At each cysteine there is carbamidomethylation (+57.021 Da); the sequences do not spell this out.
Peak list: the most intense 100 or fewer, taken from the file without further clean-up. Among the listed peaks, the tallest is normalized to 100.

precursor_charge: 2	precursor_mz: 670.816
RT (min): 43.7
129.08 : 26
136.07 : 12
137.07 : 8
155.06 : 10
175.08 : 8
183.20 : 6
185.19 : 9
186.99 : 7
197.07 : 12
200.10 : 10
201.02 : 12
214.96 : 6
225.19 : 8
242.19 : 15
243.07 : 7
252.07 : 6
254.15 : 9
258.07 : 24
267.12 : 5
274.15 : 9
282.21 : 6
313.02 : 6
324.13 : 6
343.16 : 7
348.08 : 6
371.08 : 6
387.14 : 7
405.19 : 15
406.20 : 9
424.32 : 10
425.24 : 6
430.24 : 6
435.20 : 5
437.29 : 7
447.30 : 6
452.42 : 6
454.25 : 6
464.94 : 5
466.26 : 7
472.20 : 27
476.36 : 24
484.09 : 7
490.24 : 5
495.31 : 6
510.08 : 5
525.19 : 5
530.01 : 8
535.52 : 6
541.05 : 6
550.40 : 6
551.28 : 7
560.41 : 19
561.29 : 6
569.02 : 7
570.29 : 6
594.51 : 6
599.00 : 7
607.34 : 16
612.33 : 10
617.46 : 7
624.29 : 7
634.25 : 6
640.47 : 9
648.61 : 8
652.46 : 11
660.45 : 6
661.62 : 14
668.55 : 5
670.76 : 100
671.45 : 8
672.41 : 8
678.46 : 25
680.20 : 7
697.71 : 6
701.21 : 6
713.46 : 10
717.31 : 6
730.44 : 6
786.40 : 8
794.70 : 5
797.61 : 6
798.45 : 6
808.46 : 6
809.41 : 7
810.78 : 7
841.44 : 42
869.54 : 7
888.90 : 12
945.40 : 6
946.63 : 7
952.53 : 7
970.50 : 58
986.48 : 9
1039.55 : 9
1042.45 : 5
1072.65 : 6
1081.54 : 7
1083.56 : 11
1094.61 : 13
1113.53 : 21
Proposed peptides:
1) GAEIEYAMAYSK[Label:13C(6)15N(2)], 99%
Intensity explained: 30% | Bonds covered: 10 of 11 | From protein: Myeloid-derived growth factor (MYDGF, Q969H8) | Position in protein: 114-125 | Order not shown by the fragments: G1-A2
What each peak is:
y1 +K[Label:13C(6)15N(2)]	155.06
y2 +S	242.19
y3 +Y	405.19
y4 +A	476.36
y5 +M	607.34
y6 +A	678.46
y7 +Y	841.44
y8 +E	970.50
y9 +I	1083.56
b2 +GA	129.08
b3 +E	258.07
y2-NH3	225.19
b10-H2O	1081.54
a5	472.20
immonium Y	136.07

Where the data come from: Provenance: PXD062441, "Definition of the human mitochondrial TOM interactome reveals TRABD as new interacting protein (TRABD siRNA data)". This one is from Homo sapiens. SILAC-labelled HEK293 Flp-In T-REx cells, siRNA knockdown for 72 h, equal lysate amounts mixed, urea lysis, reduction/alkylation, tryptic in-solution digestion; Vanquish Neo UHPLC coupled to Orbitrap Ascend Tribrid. Sample conditions: strain: HEK293 Flp-In T-REx; material: whole cell lysate; medium: SILAC DMEM high glucose with 10% dialyzed FBS; time: 72 h after siRNA transfection; silac mix: TRABD siRNA versus non-targeting siRNA. Digestion: trypsin. Mass spectrometer Orbitrap Ascend, fragmentation HCD. Fragment masses are of low resolution, good to about 0.5 m/z.